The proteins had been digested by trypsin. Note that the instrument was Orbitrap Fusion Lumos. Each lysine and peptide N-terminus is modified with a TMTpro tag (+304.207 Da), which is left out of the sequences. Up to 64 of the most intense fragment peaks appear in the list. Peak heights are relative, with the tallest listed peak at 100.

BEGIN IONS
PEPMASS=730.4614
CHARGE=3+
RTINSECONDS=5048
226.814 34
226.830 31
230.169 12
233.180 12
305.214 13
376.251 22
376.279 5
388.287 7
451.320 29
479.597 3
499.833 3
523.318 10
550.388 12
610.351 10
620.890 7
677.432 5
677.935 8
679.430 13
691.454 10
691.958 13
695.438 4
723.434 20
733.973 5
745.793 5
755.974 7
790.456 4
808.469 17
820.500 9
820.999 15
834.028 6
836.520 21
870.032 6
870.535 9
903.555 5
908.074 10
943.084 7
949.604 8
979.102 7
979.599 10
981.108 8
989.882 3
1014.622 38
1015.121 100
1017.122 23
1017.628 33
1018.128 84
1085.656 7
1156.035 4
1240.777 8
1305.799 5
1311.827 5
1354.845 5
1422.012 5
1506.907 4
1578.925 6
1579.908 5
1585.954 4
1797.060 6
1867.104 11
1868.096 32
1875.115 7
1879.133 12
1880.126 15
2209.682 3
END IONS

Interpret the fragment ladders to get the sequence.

The precursor ion (m/z 730.4614, charge 3+) has a neutral mass of 2188.362 Da.

Stepping through the y ions from the C-terminus, beginning from water plus a proton (19.018):
y1 451.320: +432.302 = K(+304.21)
y2 550.388: +99.068 = V
y3 679.430: +129.042 = E
y4 808.469: +129.039 = E
y5 1240.777: +432.308 = K(+304.21)
Final y -> MH+: 948.59 = a gap that this step does not resolve

Beginning at a proton (1.007), read the b ions from the N-terminus:
b1 376.251: +375.244 = A with the terminal +304.21
b2 523.318: +147.067 = F
b3 610.351: +87.033 = S
b4 723.434: +113.083 = L/I
b5 836.520: +113.086 = L/I
b6 949.604: +113.084 = L/I

Record: peptide AFSILLKEEVK, matched; mass 2188.365 Da, calculated. The masses do not tell L from I, so that choice is not read from the ladders.

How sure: confident
Identified fragments: 451.320 = y1, 550.388 = y2, 679.430 = y3, 808.469 = y4, 1240.777 = y5, 620.890 = y5^2, 677.432 = y6^2, 733.973 = y7^2, 834.028 = y9^2, 376.251 = b1, 523.318 = b2, 610.351 = b3, 723.434 = b4, 836.520 = b5, 949.604 = b6, 691.454 = b7^2, 755.974 = b8^2, 820.500 = b9^2, 870.032 = b10^2, 790.456 = y4-18, 695.438 = a4, 305.214 = cleaved tag, 677.935 = y6^2 13C, 691.958 = b7^2 13C, 820.999 = b9^2 13C, 870.535 = b10^2 13C